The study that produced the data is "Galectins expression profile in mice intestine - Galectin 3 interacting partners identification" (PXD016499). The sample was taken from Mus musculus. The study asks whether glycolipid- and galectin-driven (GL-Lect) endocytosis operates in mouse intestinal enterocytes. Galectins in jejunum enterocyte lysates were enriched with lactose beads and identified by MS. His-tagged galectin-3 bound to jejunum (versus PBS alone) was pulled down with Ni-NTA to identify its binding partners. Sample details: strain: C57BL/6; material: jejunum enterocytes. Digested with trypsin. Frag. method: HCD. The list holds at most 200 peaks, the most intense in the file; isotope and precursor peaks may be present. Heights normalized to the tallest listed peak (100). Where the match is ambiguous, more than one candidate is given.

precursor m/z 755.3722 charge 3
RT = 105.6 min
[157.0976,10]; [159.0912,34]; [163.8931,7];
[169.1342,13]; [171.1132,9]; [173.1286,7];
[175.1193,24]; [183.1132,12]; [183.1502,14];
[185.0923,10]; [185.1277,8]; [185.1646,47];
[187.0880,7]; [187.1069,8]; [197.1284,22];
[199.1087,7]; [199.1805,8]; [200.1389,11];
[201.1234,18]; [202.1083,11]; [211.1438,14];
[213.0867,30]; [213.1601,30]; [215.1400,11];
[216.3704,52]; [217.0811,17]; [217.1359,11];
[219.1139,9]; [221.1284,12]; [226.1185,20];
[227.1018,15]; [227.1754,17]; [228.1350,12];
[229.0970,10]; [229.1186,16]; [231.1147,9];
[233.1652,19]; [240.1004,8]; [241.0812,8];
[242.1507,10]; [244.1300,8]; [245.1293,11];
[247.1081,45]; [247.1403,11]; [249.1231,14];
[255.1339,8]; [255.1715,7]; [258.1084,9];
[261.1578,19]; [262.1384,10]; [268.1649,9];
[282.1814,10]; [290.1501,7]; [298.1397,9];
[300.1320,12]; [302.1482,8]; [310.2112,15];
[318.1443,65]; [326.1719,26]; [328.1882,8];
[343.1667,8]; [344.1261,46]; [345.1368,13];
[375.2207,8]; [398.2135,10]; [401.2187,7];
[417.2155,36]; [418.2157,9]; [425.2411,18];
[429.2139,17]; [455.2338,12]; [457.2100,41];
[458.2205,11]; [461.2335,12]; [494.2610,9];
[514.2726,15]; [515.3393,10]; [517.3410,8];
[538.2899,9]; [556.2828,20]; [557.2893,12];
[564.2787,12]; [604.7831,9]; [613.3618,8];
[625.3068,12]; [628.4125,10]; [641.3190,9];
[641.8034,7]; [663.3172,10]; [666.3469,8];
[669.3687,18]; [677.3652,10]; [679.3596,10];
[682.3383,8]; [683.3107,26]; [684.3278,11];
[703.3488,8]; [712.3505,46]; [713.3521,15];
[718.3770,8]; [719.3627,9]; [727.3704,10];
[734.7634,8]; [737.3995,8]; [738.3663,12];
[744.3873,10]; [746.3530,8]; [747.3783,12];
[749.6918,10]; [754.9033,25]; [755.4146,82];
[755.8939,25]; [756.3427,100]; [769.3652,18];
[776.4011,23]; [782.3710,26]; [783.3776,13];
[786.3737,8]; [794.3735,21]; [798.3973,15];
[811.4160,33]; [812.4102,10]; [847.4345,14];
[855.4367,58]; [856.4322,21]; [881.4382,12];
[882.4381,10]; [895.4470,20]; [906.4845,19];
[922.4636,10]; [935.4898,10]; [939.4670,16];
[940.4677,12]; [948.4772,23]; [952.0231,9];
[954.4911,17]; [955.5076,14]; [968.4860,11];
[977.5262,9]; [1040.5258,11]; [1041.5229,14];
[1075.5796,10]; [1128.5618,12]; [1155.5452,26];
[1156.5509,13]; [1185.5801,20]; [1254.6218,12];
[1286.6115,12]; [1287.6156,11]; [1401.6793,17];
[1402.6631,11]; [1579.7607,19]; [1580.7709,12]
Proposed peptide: [Acetyl]-FGAVFLWDTGSSVGEITGHNK (0.90)
Modified residues: acetylation on the N-terminus; Elemental formula: C103H150N26O32; Calculated mass: 2263.0909 Da; Mass error: +1.7 ppm; Share of listed intensity explained: 23%; Protein match: WD repeat-containing protein 1 (Wdr1, O88342); Residues: 127-147; Order not shown by the fragments: F1-G2, N20-K21
Annotation:
* 159.09 = imm W
* 219.11 = a2
* 228.14 = internal GAV
* 229.10 = b2-H2O
* 244.13 = y2-NH3
* 247.11 = b2
* 261.16 = y2
* 290.15 = a3
* 300.13 = b3-H2O
* 318.14 = b3
* 398.21 = y3
* 417.22 = b4
* 418.22 = b4 isotope
* 455.23 = y4
* 556.28 = y5
* 557.29 = y5 isotope
* 564.28 = b5
* 669.37 = y6
* 677.37 = b6
* 749.69 = precursor-NH3^3+
* 794.37 = y15^2+
* 798.40 = y7
* 855.44 = y8
* 954.49 = y9
* 1041.52 = y10
* 1128.56 = y11
* 1185.58 = y12
* 1286.61 = y13
* 1287.62 = y13 isotope
* 1401.68 = y14